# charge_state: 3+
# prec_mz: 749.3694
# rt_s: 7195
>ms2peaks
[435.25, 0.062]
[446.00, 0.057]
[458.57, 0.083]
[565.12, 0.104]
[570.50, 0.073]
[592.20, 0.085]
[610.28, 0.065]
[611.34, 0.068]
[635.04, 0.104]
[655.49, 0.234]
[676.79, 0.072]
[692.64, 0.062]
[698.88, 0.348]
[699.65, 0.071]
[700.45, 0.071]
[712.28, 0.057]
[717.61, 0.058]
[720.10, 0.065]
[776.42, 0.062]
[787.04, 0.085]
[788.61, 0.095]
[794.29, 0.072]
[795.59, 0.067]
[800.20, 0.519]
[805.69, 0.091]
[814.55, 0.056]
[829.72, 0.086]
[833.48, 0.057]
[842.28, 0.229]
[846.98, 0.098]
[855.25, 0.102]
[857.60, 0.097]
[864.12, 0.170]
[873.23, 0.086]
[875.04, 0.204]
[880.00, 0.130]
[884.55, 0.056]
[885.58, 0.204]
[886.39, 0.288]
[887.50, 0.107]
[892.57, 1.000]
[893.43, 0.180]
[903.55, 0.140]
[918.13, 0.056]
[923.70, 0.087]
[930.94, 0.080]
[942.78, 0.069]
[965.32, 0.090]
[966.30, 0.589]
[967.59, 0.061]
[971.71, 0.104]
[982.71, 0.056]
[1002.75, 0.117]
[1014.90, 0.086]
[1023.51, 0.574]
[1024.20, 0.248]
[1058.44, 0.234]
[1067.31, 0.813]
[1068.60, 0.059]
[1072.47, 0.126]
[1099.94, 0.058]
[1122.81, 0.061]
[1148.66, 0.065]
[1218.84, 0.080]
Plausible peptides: {"ISDFGQMASGLHVDAGEAAELK": 0.90}
Modifications: none | Monoisotopic mass: 2245.0685 Da | Precursor mass error: +8.0 ppm | Share of listed intensity explained: 52% | Cleavages seen: 11 of 21 | Precursor neutral mass: 2245.086 Da
Matched peaks:
435.25 a_4
655.49 y_13(2+)
698.88 y_14(2+)
788.61 y_8
800.20 y_16(2+)
864.12 y_17(2+)
886.39 y_9-NH3
887.50 y_9-NH3+i
892.57 y_18(2+)
903.55 y_9
966.30 y_19(2+)
1002.75 y_10
1023.51 y_20(2+)
1067.31 y_21(2+)

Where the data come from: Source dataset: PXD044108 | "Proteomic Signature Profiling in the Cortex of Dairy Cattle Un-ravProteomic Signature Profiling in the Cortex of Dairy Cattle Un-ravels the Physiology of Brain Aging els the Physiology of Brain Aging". The sample analysed here came from Bos taurus. Conditions of this sample: material: brain cortex; health: healthy; treatment: aged (16-24 years). Proteins were subjected to digestion with trypsin. Spectra were recorded on LTQ Orbitrap using CID fragmentation. Expect fragment mass errors of up to 0.5 m/z.